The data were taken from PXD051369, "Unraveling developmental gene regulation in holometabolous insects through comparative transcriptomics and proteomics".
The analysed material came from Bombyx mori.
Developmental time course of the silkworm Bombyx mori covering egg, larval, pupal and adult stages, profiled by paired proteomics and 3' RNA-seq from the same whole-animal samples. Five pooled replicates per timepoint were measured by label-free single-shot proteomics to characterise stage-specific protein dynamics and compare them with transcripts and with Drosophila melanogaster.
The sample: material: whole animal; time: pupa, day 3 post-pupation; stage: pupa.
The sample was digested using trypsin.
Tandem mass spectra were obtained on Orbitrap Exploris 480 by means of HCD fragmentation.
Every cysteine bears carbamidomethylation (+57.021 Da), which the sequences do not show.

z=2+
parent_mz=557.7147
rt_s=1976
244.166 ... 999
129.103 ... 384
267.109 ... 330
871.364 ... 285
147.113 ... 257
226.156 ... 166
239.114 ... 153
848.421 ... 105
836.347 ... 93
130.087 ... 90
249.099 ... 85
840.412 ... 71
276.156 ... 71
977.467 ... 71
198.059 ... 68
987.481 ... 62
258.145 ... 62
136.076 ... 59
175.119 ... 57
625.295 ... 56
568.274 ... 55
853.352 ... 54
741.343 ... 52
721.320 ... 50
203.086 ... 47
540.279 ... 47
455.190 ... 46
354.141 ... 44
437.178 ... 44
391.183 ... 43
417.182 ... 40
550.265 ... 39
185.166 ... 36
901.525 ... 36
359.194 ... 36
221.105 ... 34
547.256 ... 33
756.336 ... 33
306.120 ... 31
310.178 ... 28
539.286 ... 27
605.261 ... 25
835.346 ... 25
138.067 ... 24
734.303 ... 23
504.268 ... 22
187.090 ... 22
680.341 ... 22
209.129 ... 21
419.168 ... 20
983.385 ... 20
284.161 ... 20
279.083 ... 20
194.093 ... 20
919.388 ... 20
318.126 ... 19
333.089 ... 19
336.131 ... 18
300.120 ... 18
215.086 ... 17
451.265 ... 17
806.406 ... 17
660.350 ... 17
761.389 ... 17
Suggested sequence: MM(ox)DGCLDEK (confidence 75%); or M(ox)MDGCLDEK (confidence 25%)
Same sequence; the site is what is uncertain.
Neutral mass: 1113.415 Da
Fragment matches for the first candidate:
y1-H2O	129.103
y1-NH3	130.087
y1	147.113
b2-CH4SO	215.086
y2-H2O	258.145
y2	276.156
b2	279.083
y3	391.183
y4	504.268
y6	721.320
y7	836.347
y8-CH4SO	919.388
y8	983.385
Apparently also in the isolation window: HESTLGMDPK/2 at m/z 557.76, with y2 244.166, b2 267.109, b3 354.141, y3 359.194, b4 455.190, y5 547.256, b5 568.274, b6 625.295, b7 756.336, y7 761.389, y8 848.421, b8 871.364, y9 977.467